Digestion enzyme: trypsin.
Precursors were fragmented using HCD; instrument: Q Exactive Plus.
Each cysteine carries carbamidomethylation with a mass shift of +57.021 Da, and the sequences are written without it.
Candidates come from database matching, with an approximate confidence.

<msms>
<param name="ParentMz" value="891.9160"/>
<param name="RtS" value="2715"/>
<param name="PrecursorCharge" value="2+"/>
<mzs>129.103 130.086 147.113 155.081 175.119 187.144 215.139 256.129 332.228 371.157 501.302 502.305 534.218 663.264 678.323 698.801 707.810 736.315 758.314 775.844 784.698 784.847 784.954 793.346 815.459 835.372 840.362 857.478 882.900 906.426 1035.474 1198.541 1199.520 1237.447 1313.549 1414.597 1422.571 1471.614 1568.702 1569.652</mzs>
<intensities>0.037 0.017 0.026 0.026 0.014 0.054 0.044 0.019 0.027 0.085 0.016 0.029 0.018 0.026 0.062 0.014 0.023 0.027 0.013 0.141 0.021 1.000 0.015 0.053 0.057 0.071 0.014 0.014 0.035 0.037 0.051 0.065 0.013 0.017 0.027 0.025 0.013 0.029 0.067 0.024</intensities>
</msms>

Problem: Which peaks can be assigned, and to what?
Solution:
784.847: y14++
775.844: y14-H2O++
371.157: PGTD internal
835.372: y15++
1568.702: y14
1198.541: y10
678.323: y6
187.144: a2
793.346: y7
1035.474: y9
215.139: b2
906.426: y8
129.103: y1-H2O
882.900: precursor-H2O++
1471.614: y13
736.315: y13++
1313.549: y11
332.228: y3
155.081: PG internal
663.264: PGTDYE internal
147.113: y1
1414.597: y12
707.810: y12++
256.129: TPG internal
534.218: PGTDY internal
130.086: y1-NH3
698.801: y12-H2O++

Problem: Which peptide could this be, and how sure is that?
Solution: {"LTPGTDYEIDCGEGKK": "99%"}

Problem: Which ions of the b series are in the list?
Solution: b2.

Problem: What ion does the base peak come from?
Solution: m/z 784.847, ion y14++, the last 14 residues (PGTDYEIDCGEGKK), charge 2+.

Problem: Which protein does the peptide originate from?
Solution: EndoU domain-containing protein (AXG93_3017s1380, A0A176WGW7), residues 284 to 299 (other genes whose proteins hold it: 1).